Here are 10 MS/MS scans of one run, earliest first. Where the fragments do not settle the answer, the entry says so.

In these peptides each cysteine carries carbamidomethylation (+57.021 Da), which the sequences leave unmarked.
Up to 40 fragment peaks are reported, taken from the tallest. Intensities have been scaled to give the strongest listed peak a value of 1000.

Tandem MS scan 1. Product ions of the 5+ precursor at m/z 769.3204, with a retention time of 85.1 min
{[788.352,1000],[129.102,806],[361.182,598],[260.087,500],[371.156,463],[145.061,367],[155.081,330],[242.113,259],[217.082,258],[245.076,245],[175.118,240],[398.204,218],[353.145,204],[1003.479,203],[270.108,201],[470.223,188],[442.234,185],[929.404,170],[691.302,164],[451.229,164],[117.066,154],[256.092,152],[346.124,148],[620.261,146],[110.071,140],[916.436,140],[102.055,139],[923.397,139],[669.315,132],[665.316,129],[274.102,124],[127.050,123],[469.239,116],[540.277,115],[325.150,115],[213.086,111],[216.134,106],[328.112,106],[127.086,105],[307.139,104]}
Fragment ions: y1 at 175.12 | y3 at 361.18 | y6 at 620.26 | y7 at 691.30 | y8 at 788.35 | y10 at 1003.48 | b2 at 145.06 | b3 at 260.09 | y13-98^2 at 665.32 | b2-18 at 127.05 | a2 at 117.07 | PG-28 internal at 127.09 | PG internal at 155.08 | KS internal at 216.13 | SE internal at 217.08 | PGS internal at 242.11 | DE internal at 245.08 | GSE-18 internal at 256.09 | PGD internal at 270.11 | GSE internal at 274.10 | DET-18 internal at 328.11 | DET internal at 346.12 | PGSE internal at 371.16 | PGDK internal at 398.20 | PGDKA internal at 469.24 | PGSEV internal at 470.22 | PGDKAA internal at 540.28 | imm. E at 102.06
Peptide call: SGDETPGSEVPGDKAAEEQGDDQDS[Phospho]EKSKPAGSDGER isolated at M+1 - about even, 45%; or SGDET[Phospho]PGSEVPGDKAAEEQGDDQDSEKSKPAGSDGER isolated at M+1 - less likely, 20%; or SGDETPGS[Phospho]EVPGDKAAEEQGDDQDSEKSKPAGSDGER isolated at M+1 - less likely, 10%; or SGDETPGSEVPGDKAAEEQ[Deamidated]GDDQDS[Phospho]EKSKPAGSDGER - less likely, 5%

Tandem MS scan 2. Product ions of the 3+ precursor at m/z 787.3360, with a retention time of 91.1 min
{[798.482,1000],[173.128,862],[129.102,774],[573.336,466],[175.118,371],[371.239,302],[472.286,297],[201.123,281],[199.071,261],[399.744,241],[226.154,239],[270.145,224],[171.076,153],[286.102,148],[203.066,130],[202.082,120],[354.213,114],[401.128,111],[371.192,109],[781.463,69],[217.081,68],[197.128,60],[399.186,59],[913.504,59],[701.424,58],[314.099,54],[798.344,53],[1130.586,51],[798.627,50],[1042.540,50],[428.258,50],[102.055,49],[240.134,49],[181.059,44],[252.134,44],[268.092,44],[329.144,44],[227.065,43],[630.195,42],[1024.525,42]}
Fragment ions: y1 at 175.12 | y3 at 371.24 | y4 at 472.29 | y5 at 573.34 | y6 at 701.42 | y7 at 798.48 | y7^2 at 399.74 | y8 at 913.50 | y9 at 1042.54 | b2 at 201.12 | y3-17 at 354.21 | b3-18 at 270.15 | b4-18 at 399.19 | a2 at 173.13 | PV internal at 197.13 | SE-18 internal at 199.07 | SN internal at 202.08 | SD internal at 203.07 | SE internal at 217.08 | PK internal at 226.15 | imm. E at 102.06
Peptide call: SLSESDTDSNNS[Phospho]EDPKTTPVR isolated at M+1 - less likely, 25%; or SLS[Phospho]ESDTDSNNSEDPKTTPVR isolated at M+1 - less likely, 25%; or SLSESDTDS[Phospho]NNSEDPKTTPVR isolated at M+1 - less likely, 15%; or SLSES[Phospho]DTDSNNSEDPKTTPVR isolated at M+1 - less likely, 10%

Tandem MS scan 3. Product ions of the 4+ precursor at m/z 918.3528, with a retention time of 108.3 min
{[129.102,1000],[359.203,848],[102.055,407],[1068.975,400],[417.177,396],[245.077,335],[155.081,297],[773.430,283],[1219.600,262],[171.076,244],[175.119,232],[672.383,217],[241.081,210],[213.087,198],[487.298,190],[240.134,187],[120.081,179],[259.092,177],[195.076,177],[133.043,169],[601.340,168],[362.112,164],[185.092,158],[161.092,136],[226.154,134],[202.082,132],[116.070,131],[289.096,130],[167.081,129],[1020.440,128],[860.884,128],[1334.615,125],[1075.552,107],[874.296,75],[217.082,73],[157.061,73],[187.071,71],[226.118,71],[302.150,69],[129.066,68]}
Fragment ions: y1 at 175.12 | y3 at 359.20 | y4 at 487.30 | y5 at 601.34 | y6 at 672.38 | y7 at 773.43 | y10 at 1075.55 | y12 at 1219.60 | y13 at 1334.62 | y16^2 at 860.88 | y19^2 at 1020.44 | y20^2 at 1068.98 | b2 at 202.08 | b3 at 362.11 | b8-18 at 874.30 | PG internal at 155.08 | PS-18 internal at 167.08 | PS internal at 185.09 | AD internal at 187.07 | SE internal at 217.08 | KP internal at 226.15 | EE-18 internal at 241.08 | DE internal at 245.08 | EE internal at 259.09 | CQ internal at 289.10 | PGF internal at 302.15 | PGFD internal at 417.18 | imm. E at 102.06 | imm. F at 120.08 | imm. C(cam) at 133.04
Peptide call: NSCQDSEADEETS[Phospho]PGFDEQEDGSSSQTANKPSR isolated at M+1 - about even, 40%; or NSCQDS[Phospho]EADEETSPGFDEQEDGSSSQTANKPSR isolated at M+1 - about even, 40%; or NSCQ[Deamidated]DS[Phospho]EADEETSPGFDEQEDGSSSQTANKPSR - less likely, 5%

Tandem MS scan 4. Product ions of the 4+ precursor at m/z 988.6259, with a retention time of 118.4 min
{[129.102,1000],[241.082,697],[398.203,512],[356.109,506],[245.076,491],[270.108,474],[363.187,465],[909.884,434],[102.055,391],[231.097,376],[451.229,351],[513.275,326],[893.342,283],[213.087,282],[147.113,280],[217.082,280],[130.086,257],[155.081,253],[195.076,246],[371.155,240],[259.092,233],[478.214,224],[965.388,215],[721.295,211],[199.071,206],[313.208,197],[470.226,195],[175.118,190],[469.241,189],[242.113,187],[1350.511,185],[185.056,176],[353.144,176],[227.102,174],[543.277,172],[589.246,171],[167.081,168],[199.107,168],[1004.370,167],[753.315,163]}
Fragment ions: y1 at 147.11 | y3 at 363.19 | y4 at 478.21 | y6 at 721.30 | y8 at 893.34 | y17^2 at 909.88 | b2 at 259.09 | y1-18 at 129.10 | y1-17 at 130.09 | y5-17 at 589.25 | y9-17 at 1004.37 | b2-18 at 241.08 | b3-18 at 356.11 | a1 at 102.06 | a2 at 231.10 | PG internal at 155.08 | SE-18 internal at 199.07 | EP-28 internal at 199.11 | SE internal at 217.08 | EP internal at 227.10 | PGS internal at 242.11 | ED internal at 245.08 | PGD internal at 270.11 | PGSE internal at 371.16 | PGDK internal at 398.20 | PGDKA internal at 469.24 | PGSEV internal at 470.23
Peptide call: EEDEPEERS[Phospho]GDET[Phospho]PGSEVPGDKAAEEQGDDQDSEK isolated at M+1 - less likely, 25%; or EEDEPEERSGDET[Phospho]PGS[Phospho]EVPGDKAAEEQGDDQDSEK isolated at M+1 - less likely, 20%; or EEDEPEERS[Phospho]GDETPGS[Phospho]EVPGDKAAEEQGDDQDSEK isolated at M+1 - less likely, 10%

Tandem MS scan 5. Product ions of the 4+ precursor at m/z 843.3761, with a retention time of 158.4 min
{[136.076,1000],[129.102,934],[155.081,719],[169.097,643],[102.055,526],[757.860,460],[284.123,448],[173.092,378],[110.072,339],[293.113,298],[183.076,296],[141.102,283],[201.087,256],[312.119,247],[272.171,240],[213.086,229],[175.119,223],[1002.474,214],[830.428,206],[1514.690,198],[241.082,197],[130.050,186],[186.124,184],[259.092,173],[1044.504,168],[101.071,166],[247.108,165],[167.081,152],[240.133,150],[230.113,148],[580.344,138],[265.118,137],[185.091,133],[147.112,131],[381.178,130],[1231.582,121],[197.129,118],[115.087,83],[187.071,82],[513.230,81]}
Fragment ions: y1 at 147.11 | y5 at 580.34 | y7 at 830.43 | y9 at 1002.47 | y11 at 1231.58 | y14 at 1514.69 | y14^2 at 757.86 | b2 at 201.09 | y1-18 at 129.10 | b2-18 at 183.08 | b3-18 at 312.12 | a1 at 102.06 | a2 at 173.09 | PGE internal at 284.12 | PGETQ internal at 513.23 | imm. Q at 101.07 | imm. Y at 136.08
Peptide call: EAEYEES[Phospho]VAKEDQPAVPGETQGDSYFTGKK isolated at M+1 - less likely, 35%; or EAEY[Phospho]EESVAKEDQPAVPGETQGDSYFTGKK isolated at M+1 - less likely, 25%

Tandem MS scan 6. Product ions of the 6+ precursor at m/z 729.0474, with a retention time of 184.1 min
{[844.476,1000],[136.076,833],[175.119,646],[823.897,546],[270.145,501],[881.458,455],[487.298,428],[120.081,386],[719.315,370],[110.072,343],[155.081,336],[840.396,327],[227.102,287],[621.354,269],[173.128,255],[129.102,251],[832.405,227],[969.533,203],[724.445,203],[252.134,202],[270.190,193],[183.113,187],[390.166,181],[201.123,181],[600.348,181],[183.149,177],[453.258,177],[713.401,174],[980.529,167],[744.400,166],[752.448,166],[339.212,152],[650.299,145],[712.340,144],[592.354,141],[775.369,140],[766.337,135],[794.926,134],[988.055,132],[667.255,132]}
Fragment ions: y1 at 175.12 | y4 at 487.30 | y6 at 744.40 | y7 at 881.46 | y8 at 980.53 | y13^2 at 775.37 | y14^2 at 823.90 | b2 at 270.19 | b5 at 650.30 | b3-98 at 339.21 | b4-98 at 453.26 | b7-98 at 752.45 | b7-18 at 832.41 | PG internal at 155.08 | SL-28 internal at 173.13 | SL-18 internal at 183.11 | SL internal at 201.12 | PE internal at 227.10 | PGP internal at 252.13 | PEY internal at 390.17 | PRPLQ internal at 592.35 | imm. H at 110.07 | imm. Y at 136.08
Peptide call: RLS[Phospho]NVSLPGPGLSVPRPLQPEYVALPSEESHVHQEPSKR isolated at M+2 - highly likely, 90%

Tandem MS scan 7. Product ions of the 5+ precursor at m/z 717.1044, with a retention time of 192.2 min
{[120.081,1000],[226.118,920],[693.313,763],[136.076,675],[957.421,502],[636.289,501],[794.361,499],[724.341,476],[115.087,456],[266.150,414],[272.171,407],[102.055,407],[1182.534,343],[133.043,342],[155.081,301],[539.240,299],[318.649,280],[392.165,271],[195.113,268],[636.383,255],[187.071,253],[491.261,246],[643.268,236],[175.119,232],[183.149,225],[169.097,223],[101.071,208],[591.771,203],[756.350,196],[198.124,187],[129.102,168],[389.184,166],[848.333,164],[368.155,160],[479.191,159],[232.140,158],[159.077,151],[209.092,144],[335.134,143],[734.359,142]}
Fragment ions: y1 at 175.12 | y2 at 232.14 | y4 at 539.24 | y5 at 636.29 | y5^2 at 318.65 | y6 at 693.31 | y7 at 794.36 | y8 at 957.42 | y10 at 1182.53 | y10^2 at 591.77 | y13^2 at 724.34 | b7-18 at 643.27 | b8-18 at 756.35 | a1 at 101.07 | PG internal at 155.08 | AS internal at 159.08 | PA internal at 169.10 | GE internal at 187.07 | PP internal at 195.11 | PQ-28 internal at 198.12 | PQ internal at 226.12 | PPA internal at 266.15 | PQY internal at 389.18 | PPAPQ internal at 491.26 | imm. E at 102.06 | imm. F at 120.08 | imm. C(cam) at 133.04 | imm. Y at 136.08
Peptide call: QASTGSELCSPS[Phospho]PGSGSFGEEPPAPQYTGPFCGR isolated at M+2 - less likely, 25%; or QASTGSELCS[Phospho]PSPGSGSFGEEPPAPQYTGPFCGR isolated at M+2 - less likely, 20%; or QAS[Phospho]TGSELCSPSPGSGSFGEEPPAPQYTGPFCGR isolated at M+2 - less likely, 15%; or QASTGS[Phospho]ELCSPSPGSGSFGEEPPAPQYTGPFCGR isolated at M+2 - less likely, 10%

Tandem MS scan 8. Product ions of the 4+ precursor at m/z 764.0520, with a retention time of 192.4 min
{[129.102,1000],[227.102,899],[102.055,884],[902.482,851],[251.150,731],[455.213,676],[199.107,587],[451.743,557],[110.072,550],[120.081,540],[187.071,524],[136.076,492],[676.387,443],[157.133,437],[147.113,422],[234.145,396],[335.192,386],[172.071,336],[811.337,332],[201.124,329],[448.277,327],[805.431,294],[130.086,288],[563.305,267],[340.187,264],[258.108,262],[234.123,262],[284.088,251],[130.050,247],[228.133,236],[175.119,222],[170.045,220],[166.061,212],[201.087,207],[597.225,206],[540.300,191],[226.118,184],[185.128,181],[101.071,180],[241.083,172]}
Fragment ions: y1 at 147.11 | y2 at 234.15 | y3 at 335.19 | y4 at 448.28 | y5 at 563.31 | y6 at 676.39 | y7 at 805.43 | y8 at 902.48 | y8^2 at 451.74 | b2 at 251.15 | y1-18 at 129.10 | y1-17 at 130.09 | b8-98 at 811.34 | GEA internal at 258.11 | PEL internal at 340.19 | PELD internal at 455.21 | imm. E at 102.06 | imm. H at 110.07 | imm. F at 120.08
Peptide call: LHGGFDS[Phospho]DCS[Phospho]EDGEALNGEPELDLTSK isolated at M+1 - highly likely, 85%

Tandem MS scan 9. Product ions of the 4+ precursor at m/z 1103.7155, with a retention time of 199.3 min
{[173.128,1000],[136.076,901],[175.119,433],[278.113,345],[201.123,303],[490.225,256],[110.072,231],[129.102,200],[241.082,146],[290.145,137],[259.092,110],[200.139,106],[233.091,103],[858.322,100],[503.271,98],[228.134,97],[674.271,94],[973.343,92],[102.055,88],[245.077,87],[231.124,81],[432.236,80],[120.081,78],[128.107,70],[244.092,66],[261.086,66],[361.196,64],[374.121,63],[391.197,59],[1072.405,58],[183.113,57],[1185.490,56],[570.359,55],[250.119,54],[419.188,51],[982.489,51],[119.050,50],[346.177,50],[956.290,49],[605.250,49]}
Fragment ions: y1 at 175.12 | y2 at 290.15 | y3 at 419.19 | y4 at 490.23 | y5 at 605.25 | b2 at 201.12 | y6-98 at 674.27 | y8-98 at 956.29 | b2-18 at 183.11 | b3-18 at 346.18 | a2 at 173.13 | NL-28 internal at 200.14 | NL internal at 228.13 | EE-18 internal at 241.08 | NE internal at 244.09 | ED internal at 245.08 | YN-28 internal at 250.12 | EE internal at 259.09 | YN internal at 278.11 | EDE internal at 374.12 | IYN internal at 391.20 | imm. E at 102.06 | imm. H at 110.07 | imm. Y at 136.08
Peptide call: SIYNLNEDEELTHYGQSLADIEKHNDIVDS[Phospho]DS[Phospho]DAEDR isolated at M+2 - about even, 40%; or SIYNLNEDEELTHYGQS[Phospho]LADIEKHNDIVDSDS[Phospho]DAEDR isolated at M+2 - less likely, 10%

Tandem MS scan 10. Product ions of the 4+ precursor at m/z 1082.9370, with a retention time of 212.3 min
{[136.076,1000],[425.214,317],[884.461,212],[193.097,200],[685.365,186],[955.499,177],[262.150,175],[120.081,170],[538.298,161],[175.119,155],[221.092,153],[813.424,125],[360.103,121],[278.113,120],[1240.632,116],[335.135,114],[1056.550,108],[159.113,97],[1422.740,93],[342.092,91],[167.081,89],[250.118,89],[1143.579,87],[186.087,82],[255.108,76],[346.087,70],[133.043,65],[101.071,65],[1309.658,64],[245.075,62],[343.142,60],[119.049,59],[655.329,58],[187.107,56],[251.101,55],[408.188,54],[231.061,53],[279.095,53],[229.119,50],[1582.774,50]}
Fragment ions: y1 at 175.12 | y2 at 262.15 | y3 at 425.21 | y4 at 538.30 | y5 at 685.37 | y6 at 813.42 | y7 at 884.46 | y8 at 955.50 | y9 at 1056.55 | y10 at 1143.58 | y11 at 1240.63 | b2 at 221.09 | b3 at 335.14 | y3-17 at 408.19 | y12-98 at 1309.66 | y12-98^2 at 655.33 | y13-98 at 1422.74 | y14-98 at 1582.77 | a2 at 193.10 | SV-28 internal at 159.11 | GQ internal at 186.09 | SV internal at 187.11 | DL internal at 229.12 | DD internal at 231.06 | DE internal at 245.08 | YN-28 internal at 250.12 | YS internal at 251.10 | YN internal at 278.11 | YD internal at 279.10 | DED-18 internal at 342.09 | DDD internal at 346.09 | DED internal at 360.10 | imm. Q at 101.07 | imm. F at 120.08 | imm. C(cam) at 133.04 | imm. Y at 136.08
Peptide call: GYNYDEDFEDDDLYGQSVEDDYCIS[Phospho]PSTAAQFIYSR isolated at M+1 - highly likely, 90%

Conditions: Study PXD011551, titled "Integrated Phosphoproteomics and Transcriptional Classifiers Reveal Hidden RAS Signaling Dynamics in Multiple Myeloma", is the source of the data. The sample comes from Homo sapiens. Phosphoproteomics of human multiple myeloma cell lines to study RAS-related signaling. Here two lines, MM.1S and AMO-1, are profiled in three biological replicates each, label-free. Conditions of this sample: health: multiple myeloma; strain: MM.1S; extract: phosphopeptide enrichment (Fe3+-IMAC). Peptides were produced with trypsin as the protease. Spectra were acquired by HCD fragmentation; the instrument was Q Exactive Plus.